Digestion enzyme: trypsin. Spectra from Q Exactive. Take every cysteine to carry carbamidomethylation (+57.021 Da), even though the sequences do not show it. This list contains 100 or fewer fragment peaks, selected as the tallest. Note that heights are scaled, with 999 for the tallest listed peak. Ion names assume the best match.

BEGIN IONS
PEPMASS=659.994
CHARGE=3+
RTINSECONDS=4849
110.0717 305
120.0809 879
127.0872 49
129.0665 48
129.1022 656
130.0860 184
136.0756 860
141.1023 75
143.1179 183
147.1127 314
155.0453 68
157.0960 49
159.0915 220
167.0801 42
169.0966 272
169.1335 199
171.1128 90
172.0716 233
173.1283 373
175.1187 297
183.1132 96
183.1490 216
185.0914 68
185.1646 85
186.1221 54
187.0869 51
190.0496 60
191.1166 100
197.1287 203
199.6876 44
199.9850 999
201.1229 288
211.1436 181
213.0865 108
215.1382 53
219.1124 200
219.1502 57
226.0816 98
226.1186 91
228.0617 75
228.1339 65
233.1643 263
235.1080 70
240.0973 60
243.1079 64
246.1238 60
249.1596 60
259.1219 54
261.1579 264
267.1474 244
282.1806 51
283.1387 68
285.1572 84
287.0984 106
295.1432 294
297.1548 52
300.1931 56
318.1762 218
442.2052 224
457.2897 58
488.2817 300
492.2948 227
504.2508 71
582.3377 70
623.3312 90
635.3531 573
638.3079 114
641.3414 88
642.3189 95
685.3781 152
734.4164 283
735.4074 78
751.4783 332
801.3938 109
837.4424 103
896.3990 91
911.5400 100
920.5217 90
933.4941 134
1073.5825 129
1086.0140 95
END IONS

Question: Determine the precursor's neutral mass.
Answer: 1976.960 Da [(m/z − 1.00728) × 3].

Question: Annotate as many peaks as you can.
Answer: imm(F) = 120.0809, imm(Y) = 136.0756, y(1)-18 = 129.1022, y(6) = 635.3531, y(1) = 147.1127, y(5) = 488.2817, y(7) = 734.4164, y(2) = 261.1579, b(2) = 172.0716, y(3) = 318.1762, y(1)-17 = 130.0860, b(3) = 287.0984, y(16)-18^2 = 837.4424, b(9) = 896.3990, int. LNG = 285.1572, b(2)-17 = 155.0453, int. GLG = 228.1339

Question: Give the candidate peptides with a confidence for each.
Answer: NGDPDLNGLNYAVFGLGNK (high)

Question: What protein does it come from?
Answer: NADPH--cytochrome P450 reductase (LOC724870, A0A7M7H363), residues 177 to 195.

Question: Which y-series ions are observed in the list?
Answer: y1, y2, y3, y5, y6 and y7.

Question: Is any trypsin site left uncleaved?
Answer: The peptide contains none.